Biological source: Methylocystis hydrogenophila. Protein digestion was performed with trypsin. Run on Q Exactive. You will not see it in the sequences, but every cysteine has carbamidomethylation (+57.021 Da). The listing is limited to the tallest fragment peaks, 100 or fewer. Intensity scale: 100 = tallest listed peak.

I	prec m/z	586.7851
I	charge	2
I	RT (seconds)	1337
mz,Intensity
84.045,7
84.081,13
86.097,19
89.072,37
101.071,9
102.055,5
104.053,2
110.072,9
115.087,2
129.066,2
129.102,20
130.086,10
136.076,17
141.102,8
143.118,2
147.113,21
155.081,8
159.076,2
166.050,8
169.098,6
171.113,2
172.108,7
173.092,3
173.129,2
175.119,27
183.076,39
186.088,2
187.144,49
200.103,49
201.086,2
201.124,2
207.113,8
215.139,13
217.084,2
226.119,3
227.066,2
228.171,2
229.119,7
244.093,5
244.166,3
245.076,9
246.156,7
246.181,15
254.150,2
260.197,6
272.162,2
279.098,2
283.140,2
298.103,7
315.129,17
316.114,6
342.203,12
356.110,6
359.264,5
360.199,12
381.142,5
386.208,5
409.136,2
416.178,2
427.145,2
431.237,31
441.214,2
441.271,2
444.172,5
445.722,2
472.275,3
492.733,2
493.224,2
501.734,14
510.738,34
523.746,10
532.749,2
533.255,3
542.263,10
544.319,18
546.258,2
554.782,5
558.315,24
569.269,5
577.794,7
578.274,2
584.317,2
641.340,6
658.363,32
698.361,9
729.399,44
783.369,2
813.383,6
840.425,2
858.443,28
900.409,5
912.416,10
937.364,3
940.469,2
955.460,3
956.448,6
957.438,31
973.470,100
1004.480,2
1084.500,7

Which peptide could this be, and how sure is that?
AQDEANLANAR
Posterior probability: 99%

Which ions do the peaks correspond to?
y9 973.47, b2 200.10, y7 729.40, b2-NH3 183.08, y6 658.36, y4 431.24, y8 858.44, y1 175.12, imm L/I 86.10, y5 544.32, b3 315.13, y3 360.20, y10-H2O++ 542.26, imm Q 101.07, DE internal 245.08, b3-NH3 298.10, y2 246.16, y10-NH3 1084.50, imm E-H2O 84.05, a2 172.11, DEA internal 316.11, y9-NH3 956.45, y6-NH3 641.34, imm E 102.06, b4 444.17, QD internal 244.09, y9-H2O 955.46, EA-CO internal 173.09, DE-CO internal 217.08, EA internal 201.09, precursor-NH3++ 578.27, AN internal 186.09, a4 416.18, b4-NH3 427.15, DE-H2O internal 227.07, y8-H2O 840.43

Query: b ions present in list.
b2, b3 and b4.

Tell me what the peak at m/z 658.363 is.
m/z 658.363 is assigned as y6, that is, the last 6 residues (NLANAR), charge 1+.

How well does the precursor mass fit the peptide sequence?
We calculate m/z 586.7864, so the error is -2.1 ppm.

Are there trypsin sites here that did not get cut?
Zero missed sites.